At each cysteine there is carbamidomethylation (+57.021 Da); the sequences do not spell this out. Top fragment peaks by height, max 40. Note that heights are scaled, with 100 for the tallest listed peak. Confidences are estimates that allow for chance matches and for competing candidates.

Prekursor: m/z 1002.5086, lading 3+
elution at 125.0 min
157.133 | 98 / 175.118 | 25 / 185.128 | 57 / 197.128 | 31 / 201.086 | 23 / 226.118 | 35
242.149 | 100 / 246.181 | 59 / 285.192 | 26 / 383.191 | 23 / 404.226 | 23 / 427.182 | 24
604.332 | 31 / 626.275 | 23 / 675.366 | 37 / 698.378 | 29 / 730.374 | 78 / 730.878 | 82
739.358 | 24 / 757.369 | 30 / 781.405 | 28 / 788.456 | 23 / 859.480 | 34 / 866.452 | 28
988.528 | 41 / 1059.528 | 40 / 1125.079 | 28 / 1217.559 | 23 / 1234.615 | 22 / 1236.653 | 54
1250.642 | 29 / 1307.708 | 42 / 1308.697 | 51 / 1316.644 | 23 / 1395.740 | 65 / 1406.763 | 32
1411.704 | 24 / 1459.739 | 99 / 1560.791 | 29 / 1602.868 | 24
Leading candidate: ALGAEDSLIEFEGLTPQM[+15.9949]VEALAKDDVK (fairly high)
Modifications: oxidation on M18 | Elemental formula: C131H213N31O47S | Theoretical neutral mass: 3004.4951 Da | Explained intensity: 68% | Backbone bonds with an ion: 12 of 27 | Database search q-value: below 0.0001 | Protein match: Transcription termination/antitermination protein NusA (nusA, A0A9Q3WNV9) | Protein's organism: Ruegeria pomeroyi | Neutral mass: 3004.504 Da
Assigned peaks: 242.149 (b3), 1459.739 (y13), 157.133 (a2), 730.878 (y13++ 13C), 730.374 (y13++), 1395.740 (y13-CH4SO), 246.181 (y2), 185.128 (b2), 988.528 (y9), 1059.528 (y19-H2O++), 675.366 (y6), 226.118 (internal PQ), 859.480 (y8), 604.332 (y5), 757.369 (b8), 698.378 (y13-CH4SO++), 1560.791 (y14), 1125.079 (y20++), 739.358 (b8-H2O), 626.275 (b7-H2O), 201.086 (internal AE), 788.456 (y7), 1234.615 (y11)

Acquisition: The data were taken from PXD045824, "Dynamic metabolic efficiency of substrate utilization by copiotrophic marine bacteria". The study covers Alteromonas macleodii and Ruegeria pomeroyi DSS-3. Recorded for this sample: strain: DSS-3; material: cells; medium: acetate. The peptides result from digestion with trypsin. The instrument in this experiment was Orbitrap Fusion.